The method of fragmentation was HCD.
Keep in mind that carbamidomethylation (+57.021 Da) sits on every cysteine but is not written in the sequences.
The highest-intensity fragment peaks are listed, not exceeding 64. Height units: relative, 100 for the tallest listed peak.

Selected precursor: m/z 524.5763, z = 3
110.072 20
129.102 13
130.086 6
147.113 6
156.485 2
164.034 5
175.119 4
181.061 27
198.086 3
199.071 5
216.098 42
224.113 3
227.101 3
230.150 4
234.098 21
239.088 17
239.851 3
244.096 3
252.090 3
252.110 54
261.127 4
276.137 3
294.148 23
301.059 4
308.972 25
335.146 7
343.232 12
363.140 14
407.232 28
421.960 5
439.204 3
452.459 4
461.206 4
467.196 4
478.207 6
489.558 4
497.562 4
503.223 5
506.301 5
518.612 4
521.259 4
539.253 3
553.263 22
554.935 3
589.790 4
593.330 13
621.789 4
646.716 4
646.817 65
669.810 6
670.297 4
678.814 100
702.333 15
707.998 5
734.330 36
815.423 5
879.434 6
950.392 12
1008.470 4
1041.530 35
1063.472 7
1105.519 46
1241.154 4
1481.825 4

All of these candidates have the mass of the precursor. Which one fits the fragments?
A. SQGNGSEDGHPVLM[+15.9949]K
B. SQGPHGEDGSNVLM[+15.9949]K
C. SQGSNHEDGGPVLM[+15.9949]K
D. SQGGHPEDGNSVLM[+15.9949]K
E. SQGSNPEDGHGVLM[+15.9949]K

Candidate D. Matched b and y ions per candidate: 7 for A, 8 for B, 6 for C, 12 for D and 6 for E.

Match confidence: 99%
Fragment ions:
110.072  H immonium
129.102  y1-H2O
130.086  y1-NH3
147.113  y1
198.086  b2-H2O
199.071  b2-NH3
216.098  b2
227.101  int(PE)
230.150  y2-CH4SO
252.110  int(GGH)
261.127  int(LM[+15.9949])
276.137  y2-H2O
294.148  y2
343.232  y3-CH4SO
407.232  y3
439.204  a5
467.196  b5
506.301  y4
553.263  y10^2+
589.790  y11-CH4SO^2+
593.330  y5
621.789  y11^2+
646.817  y13-CH4SO^2+
669.810  y13-H2O^2+
670.297  y13-NH3^2+
678.814  y13^2+
734.330  y14-NH3^2+
815.423  y8-CH4SO
1008.470  y9
1105.519  y10